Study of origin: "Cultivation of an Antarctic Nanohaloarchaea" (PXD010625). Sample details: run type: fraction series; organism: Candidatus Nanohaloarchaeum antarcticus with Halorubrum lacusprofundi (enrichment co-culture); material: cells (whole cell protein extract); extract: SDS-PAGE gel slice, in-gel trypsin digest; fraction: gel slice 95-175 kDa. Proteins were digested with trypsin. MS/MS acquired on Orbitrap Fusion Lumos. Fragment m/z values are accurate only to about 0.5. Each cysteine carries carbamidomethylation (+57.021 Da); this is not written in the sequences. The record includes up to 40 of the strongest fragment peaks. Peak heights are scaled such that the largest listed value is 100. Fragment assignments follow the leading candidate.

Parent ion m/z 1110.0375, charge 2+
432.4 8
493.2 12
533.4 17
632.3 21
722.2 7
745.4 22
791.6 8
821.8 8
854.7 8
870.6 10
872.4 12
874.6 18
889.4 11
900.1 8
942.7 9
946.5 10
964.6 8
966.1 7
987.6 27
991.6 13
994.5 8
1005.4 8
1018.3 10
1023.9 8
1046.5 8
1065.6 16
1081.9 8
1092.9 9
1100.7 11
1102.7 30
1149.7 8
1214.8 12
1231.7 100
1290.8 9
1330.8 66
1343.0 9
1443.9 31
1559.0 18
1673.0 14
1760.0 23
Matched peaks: y4 (432.4); y5 +T (533.4); y6 +V (632.3); y7 +I (745.4); y8 +E (874.6); y9 +L (987.6); y10 +D (1102.7); y11 +E (1231.7); y12 +V (1330.8); y13 +L (1443.9); y14 +D (1559.0); y15 +N (1673.0); y16 +S (1760.0); b8 (889.4); b8-NH3 (872.4)
First choice: SQDESNDLVEDLEIVTGVTR (99%)
PTMs: none
Monoisotopic mass: 2218.0601 Da
Explained intensity: 64%
Backbone bonds with an ion: 13 of 19
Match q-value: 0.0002
Residues the ladder does not order: S1-E4, G17-R20